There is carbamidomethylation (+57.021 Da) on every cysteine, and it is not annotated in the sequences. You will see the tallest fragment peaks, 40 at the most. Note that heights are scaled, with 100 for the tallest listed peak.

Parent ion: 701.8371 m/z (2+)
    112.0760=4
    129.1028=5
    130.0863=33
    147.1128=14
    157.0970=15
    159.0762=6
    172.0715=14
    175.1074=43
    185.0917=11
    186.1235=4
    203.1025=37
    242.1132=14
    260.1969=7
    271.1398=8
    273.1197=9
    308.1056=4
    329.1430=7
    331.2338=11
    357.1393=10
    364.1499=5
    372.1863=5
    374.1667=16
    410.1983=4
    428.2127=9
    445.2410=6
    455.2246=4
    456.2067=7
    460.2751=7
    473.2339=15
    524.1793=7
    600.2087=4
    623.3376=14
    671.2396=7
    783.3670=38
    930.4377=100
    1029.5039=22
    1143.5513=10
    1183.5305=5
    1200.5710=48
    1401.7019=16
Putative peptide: TTGNVFCYEAIK [99%]
Modifications: only the fixed ones
Calculated monoisotopic mass: 1401.6599 Da
Cleavages seen: 10 of 11
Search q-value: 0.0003
Observed mass: 1401.660 Da
Order not shown by the fragments: none
Peak annotations: {"129.1028": "y1-H2O", "130.0863": "y1-NH3", "147.1128": "y1", "159.0762": "int(TG)", "172.0715": "int(GN)", "175.1074": "a2", "185.0917": "b2-H2O", "203.1025": "b2", "242.1132": "b3-H2O", "260.1969": "y2", "271.1398": "int(GNV)", "273.1197": "int(TGN)", "308.1056": "int(FC)", "331.2338": "y3", "357.1393": "b4-NH3", "364.1499": "int(YEA)", "372.1863": "int(TGNV)", "374.1667": "b4", "445.2410": "a5", "455.2246": "b5-H2O", "456.2067": "b5-NH3", "460.2751": "y4", "473.2339": "b5", "524.1793": "int(CYEA)", "600.2087": "int(FCYE)", "623.3376": "y5", "783.3670": "y6", "930.4377": "y7", "1029.5039": "y8", "1143.5513": "y9", "1200.5710": "y10"}

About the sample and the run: organism=Arabidopsis thaliana. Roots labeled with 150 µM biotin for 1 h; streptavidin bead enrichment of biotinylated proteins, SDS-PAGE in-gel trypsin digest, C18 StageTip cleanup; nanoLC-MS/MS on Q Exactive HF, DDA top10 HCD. Sample conditions: strain: Col-0; material: root; treatment: biotin 150 µM, 1 h; extract: streptavidin pull-down of biotinylated proteins. The sample was digested using trypsin. Instrument = Q Exactive HF. Fragment m/z values are singly charged equivalents where a charge could be assigned, and as recorded otherwise.